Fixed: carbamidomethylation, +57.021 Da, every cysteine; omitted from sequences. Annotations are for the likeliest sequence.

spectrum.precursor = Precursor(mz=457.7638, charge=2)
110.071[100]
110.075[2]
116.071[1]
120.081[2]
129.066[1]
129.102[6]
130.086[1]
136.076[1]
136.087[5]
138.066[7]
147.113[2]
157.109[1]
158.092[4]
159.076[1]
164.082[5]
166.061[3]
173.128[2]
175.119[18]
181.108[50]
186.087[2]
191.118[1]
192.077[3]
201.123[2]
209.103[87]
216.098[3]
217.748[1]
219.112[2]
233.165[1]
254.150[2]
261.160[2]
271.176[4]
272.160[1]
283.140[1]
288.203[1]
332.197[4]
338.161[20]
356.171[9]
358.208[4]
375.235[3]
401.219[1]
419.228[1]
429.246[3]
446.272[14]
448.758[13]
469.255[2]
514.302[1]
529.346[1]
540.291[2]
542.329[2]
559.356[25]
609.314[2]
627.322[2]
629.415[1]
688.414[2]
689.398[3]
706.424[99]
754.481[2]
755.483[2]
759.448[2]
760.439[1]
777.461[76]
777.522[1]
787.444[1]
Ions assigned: 110.071: Imm-H | 706.424: y6 | 209.103: b2 | 777.461: y7 | 181.108: a2 | 559.356: y5 | 338.161: b3-H2O | 175.119: y1 | 446.272: y4 | 448.758: precursor-H2O++ | 356.171: b3 | 358.208: y3-NH3 | 158.092: y1-NH3 | 271.176: y2-NH3 | 332.197: AFL internal | 375.235: y3 | 429.246: y4-NH3 | 689.398: y6-NH3 | 469.255: b4 | 120.081: Imm-F | 201.123: SL internal | 173.128: SL-CO internal | 688.414: y6-H2O | 219.112: AF internal | 627.322: b6 | 609.314: b6-H2O | 540.291: b5 | 542.329: y5-NH3 | 261.160: FL internal | 759.448: y7-H2O | 254.150: LAS-H2O internal | 288.203: y2 | 419.228: FLAS internal | 233.165: FL-CO internal | 272.160: LAS internal | 191.118: AF-CO internal | 760.439: y7-NH3 | 159.076: AS internal | 157.109: y1-H2O
Top candidate: HAFLASLR, probability 99%
Modified residues: none
Monoisotopic mass: 913.5134 Da
Explained intensity: 91%
Bonds covered: 7 of 7
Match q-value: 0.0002
Organism: Phaffia rhodozyma
Residues whose order the peaks leave open: none

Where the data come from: The sample was sourced from Phaffia rhodozyma. Sample details: strain: CBS 6938; material: cells; time: 12 h culture; extract: K-ε-GG ubiquitin remnant peptide enrichment. enzyme=trypsin. Instrument: Q Exactive HF-X; fragmentation: HCD.